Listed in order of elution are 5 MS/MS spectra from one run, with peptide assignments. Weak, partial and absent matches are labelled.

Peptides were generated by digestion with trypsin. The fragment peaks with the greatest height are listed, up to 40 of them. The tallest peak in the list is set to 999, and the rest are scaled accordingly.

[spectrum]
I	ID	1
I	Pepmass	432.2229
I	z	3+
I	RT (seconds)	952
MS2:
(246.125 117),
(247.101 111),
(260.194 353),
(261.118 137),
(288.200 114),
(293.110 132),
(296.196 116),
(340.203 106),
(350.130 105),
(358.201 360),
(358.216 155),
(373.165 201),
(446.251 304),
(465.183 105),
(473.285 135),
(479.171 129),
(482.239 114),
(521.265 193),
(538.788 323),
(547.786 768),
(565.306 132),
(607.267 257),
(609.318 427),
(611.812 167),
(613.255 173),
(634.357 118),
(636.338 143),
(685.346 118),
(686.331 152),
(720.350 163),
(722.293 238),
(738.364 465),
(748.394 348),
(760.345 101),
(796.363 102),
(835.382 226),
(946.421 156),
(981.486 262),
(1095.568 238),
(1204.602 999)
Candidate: AQLDKEYADIK at M+1
Confidence: 0.98
Mods: none
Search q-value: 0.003
Precursor neutral mass: 1293.647 Da (M+1 peak)
Residues whose order the peaks leave open: D4-K5, A8-D9, I10-K11
Annotated peaks:
y2: 260.194
int. EY: 293.110
int. YAD: 350.130
y3-NH3: 358.201
y4: 446.251
int. EYAD: 479.171
y8-H2O++: 482.239
y9-H2O++: 538.788
y9++: 547.786
y5: 609.318
y10++: 611.812
b6: 685.346
y6-H2O: 720.350
y6: 738.364
y8: 981.486
y10-H2O: 1204.602

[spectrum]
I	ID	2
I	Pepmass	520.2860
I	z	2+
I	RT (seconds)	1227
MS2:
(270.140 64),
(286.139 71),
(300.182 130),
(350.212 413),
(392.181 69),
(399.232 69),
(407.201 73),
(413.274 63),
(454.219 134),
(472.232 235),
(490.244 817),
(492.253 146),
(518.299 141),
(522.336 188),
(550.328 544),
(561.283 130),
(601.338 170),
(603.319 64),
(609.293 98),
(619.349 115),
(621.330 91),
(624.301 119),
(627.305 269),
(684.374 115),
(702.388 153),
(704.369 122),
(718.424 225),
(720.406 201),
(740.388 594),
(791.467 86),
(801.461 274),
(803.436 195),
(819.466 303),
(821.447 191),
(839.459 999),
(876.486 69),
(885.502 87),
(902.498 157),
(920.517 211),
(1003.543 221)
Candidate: SLVIHPATTT
Confidence: 0.99
Mods: none
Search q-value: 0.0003
Precursor neutral mass: 1038.557 Da
Peptide ends: one end was not made by the enzyme
Residues whose order the peaks leave open: S1-L2, P6-A7
Annotated peaks:
int. HPAT: 407.201
b4: 413.274
y5-H2O: 472.232
y5: 490.244
a5: 522.336
b5: 550.328
y6-H2O: 609.293
y6: 627.305
b7: 718.424
y7: 740.388
a8: 791.467
b8-H2O: 801.461
b8: 819.466
y8-H2O: 821.447
y8: 839.459
b9-H2O: 902.498
b9: 920.517

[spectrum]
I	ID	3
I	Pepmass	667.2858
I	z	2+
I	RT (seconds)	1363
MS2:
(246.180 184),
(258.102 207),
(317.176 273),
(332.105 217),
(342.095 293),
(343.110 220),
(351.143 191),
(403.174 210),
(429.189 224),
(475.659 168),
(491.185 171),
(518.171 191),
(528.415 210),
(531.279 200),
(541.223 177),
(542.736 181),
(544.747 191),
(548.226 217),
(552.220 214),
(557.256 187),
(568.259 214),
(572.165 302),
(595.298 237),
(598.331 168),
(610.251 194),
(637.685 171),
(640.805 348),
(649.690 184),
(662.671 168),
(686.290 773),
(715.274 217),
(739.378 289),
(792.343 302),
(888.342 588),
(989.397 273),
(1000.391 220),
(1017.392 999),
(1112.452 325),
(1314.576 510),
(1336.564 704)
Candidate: LADQEESDEINA
Confidence: 0.60
Precursor neutral mass: 1332.557 Da
Annotated peaks:
y3: 317.176
int. ESD: 332.105
y4-NH3: 429.189
b5: 557.256
b6: 686.290
b8: 888.342
a9: 989.397
b9-NH3: 1000.391
b9: 1017.392
b10-H2O: 1112.452

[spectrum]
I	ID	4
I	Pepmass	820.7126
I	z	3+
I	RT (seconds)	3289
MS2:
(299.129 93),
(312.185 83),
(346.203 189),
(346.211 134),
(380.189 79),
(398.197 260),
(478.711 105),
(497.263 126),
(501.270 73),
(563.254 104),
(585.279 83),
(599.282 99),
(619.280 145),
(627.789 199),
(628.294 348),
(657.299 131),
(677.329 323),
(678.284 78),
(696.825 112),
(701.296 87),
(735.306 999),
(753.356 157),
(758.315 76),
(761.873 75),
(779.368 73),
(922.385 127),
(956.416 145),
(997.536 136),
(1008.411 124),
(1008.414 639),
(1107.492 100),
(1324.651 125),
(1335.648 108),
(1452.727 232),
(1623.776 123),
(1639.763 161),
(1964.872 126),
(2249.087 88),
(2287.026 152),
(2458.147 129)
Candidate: SGGPVVC[+57.0215]NGQLQGVVSWGDGC[+57.0215]AQK
Confidence: 0.90
Mods: carbamidomethylation on C7 and carbamidomethylation on C21
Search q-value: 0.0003
Precursor neutral mass: 2459.116 Da
Peptide ends: one end was not made by the enzyme
Residues whose order the peaks leave open: S1-P4, N8-Q10, L11-V14, S16-W17, G20-C21, A22-K24
Annotated peaks:
b4: 299.129
y3: 346.211
b5-H2O: 380.189
b5: 398.197
b6: 497.263
y5: 563.254
b7: 657.299
y6: 678.284
y7: 735.306
b10: 956.416
y9: 1008.414
y10: 1107.492
b14-H2O: 1335.648
b15: 1452.727

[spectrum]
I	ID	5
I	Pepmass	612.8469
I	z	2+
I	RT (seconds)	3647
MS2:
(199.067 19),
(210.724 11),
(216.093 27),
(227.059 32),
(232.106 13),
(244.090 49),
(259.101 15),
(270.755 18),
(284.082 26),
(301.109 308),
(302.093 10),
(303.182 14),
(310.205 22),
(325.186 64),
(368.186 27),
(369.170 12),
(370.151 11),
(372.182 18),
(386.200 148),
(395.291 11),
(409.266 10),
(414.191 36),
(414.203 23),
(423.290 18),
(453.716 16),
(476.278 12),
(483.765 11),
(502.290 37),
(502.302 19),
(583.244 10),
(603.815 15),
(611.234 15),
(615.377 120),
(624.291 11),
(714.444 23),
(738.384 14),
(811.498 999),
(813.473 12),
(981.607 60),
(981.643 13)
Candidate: [+57.0215]-DAGIPVIIVDR
Confidence: 0.65
Precursor neutral mass: 1223.679 Da
Annotated peaks:
a2: 216.093
b2: 244.090
b3: 301.109
y3-NH3: 372.182
a4: 386.200
b4: 414.203
int. IPVI: 423.290
y4: 502.302
y5: 615.377
y6: 714.444
y7: 811.498
y9: 981.607